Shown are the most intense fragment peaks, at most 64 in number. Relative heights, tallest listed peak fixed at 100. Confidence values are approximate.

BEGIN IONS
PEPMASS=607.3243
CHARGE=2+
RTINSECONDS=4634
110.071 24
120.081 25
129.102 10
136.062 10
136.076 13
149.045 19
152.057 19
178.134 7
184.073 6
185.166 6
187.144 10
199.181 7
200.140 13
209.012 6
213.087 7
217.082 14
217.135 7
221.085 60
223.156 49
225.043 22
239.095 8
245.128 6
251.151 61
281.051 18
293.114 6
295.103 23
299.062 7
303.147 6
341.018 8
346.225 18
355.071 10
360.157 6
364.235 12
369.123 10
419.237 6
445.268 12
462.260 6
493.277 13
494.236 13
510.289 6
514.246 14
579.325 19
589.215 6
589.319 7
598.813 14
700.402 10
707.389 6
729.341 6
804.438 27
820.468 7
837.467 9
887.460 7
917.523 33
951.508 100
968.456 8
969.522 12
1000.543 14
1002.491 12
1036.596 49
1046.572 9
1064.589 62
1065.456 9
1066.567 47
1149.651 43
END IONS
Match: FPDKVLHNIM, 0.99
Backbone bonds with an ion: 7 of 9
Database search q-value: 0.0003
Neutral mass: 1212.634 Da
Order not shown by the fragments: K4-L6
Interpreted peaks: 951.508 b8 | 1064.589 b9 | 1036.596 a9 | 1066.567 y9 | 120.081 immonium F | 110.071 immonium H | 598.813 precursor-NH3^2+ | 514.246 y4 | 969.522 y8 | 700.402 b6 | 1046.572 b9-H2O | 837.467 b7 | 217.135 a2 | 360.157 b3 | 419.237 b7^2+ | 245.128 b2

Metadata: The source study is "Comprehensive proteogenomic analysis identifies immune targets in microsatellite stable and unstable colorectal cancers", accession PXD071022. Biological source: Homo sapiens. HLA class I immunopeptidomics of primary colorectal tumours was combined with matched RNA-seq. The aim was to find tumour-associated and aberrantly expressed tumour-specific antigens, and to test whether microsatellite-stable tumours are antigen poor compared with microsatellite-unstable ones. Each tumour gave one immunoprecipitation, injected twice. The peptides were not produced by a protease digestion step. Mass spectrometer: Orbitrap Ascend.